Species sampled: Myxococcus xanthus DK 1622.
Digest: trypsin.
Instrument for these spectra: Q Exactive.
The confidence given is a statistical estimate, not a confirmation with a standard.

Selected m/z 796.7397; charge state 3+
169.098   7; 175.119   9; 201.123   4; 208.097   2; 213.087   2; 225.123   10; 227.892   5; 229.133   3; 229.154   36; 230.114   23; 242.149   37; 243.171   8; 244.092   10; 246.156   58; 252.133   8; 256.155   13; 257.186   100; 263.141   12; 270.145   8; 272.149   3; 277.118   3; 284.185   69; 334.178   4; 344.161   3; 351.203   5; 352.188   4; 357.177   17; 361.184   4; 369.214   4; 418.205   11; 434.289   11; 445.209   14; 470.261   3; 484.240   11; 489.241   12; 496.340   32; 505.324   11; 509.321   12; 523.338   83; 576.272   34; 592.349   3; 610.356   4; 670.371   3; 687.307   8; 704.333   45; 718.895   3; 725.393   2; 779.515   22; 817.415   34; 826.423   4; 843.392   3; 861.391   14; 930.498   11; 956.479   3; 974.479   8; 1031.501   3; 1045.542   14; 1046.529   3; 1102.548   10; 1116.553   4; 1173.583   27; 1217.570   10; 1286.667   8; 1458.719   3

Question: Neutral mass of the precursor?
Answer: That works out to 2387.197 Da: (m/z − 1.00728) × 3.

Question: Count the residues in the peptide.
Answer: The peptide is 23 residues long.

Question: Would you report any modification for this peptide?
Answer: No, there is none to report.

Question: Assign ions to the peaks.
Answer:
ion	m/z
y1 +R	175.119
y2 +A	246.156
y3 +D	361.184
y4 +G	418.205
y5 +A	489.241
y6 +S	576.272
y7 +Q	704.333
y8 +I	817.415
y9 +L	930.498
y10 +D	1045.542
y11 +A	1116.553
y12 +G	1173.583
y13 +L	1286.667
b2 +LQ	242.149
b6	610.356
b7 +D	725.393
b8 +T	826.423
b10 +FE	1102.548
b14	1458.719
y2-17	229.133
y3-17	344.161
y7-17	687.307
b2-17	225.123
b6-18	592.349
b9-17	956.479
internal GAD	244.092
internal PAT-18	252.133
internal PAT	270.145
internal LGAD	357.177
internal PATV	369.214
internal DLIQ	470.261
internal PATVD	484.240

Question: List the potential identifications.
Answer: LQPATVDTFELGADLIQSAGDAR, 99%

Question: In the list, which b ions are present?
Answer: b2, b6, b7, b8, b10 and b14.

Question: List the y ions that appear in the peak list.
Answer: y1, y2, y3, y4, y5, y6, y7, y8, y9, y10, y11, y12 and y13.

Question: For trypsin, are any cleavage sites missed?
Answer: Count: 0.